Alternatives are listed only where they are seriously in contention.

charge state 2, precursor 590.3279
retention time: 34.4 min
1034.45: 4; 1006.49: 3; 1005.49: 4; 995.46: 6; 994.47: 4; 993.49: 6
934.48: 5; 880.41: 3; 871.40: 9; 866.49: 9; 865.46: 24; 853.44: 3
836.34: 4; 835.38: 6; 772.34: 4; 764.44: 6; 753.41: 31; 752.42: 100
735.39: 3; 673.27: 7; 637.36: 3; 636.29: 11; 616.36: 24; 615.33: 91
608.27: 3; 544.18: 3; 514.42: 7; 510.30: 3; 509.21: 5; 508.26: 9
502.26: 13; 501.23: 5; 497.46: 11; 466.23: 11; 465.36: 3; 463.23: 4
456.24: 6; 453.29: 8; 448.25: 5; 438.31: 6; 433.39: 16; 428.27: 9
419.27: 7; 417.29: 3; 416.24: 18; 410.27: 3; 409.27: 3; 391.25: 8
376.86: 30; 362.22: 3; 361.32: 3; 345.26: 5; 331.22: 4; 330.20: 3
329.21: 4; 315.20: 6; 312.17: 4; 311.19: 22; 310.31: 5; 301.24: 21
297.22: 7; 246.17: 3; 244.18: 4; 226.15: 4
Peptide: VSQLHAQAVAR
Confidence in the match: 0.90
Modified residues: none
Formula: C50H86N18O15
Theoretical neutral mass: 1178.6520 Da
Mass error: -9.1 ppm
Explained intensity: 66%
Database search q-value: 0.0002
Measured neutral mass: 1178.641 Da
Peaks accounted for:
y2 246.17
y3 345.26
y4 416.24
y6 615.33
y7 752.42
y7++ 376.86
y8 865.46
y8++ 433.39
y9 993.49
y9++ 497.46
b3 315.20
b4 428.27
b6 636.29
b7 764.44
b8 835.38
b9 934.48
b10 1005.49
y7-NH3 735.39
b3-H2O 297.22
y4 isotope 417.29
y6 isotope 616.36
b6 isotope 637.36
y7 isotope 753.41
y8 isotope 866.49
y9 isotope 994.47
b10 isotope 1006.49

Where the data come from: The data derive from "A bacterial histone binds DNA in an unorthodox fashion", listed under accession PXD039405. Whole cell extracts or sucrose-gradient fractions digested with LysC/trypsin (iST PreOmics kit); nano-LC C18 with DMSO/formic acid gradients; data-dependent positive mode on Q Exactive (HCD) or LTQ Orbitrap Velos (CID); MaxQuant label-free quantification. Conditions of this sample: organism: Bdellovibrio bacteriovorus; material: cells; extract: sucrose gradient top fraction (soluble cytosolic proteins); method: LTQ Orbitrap Velos, CID, 120 min stepped gradient. The protease used was trypsin. Dissociation method: CID. The fragment scans are low resolution (about ±0.5 m/z).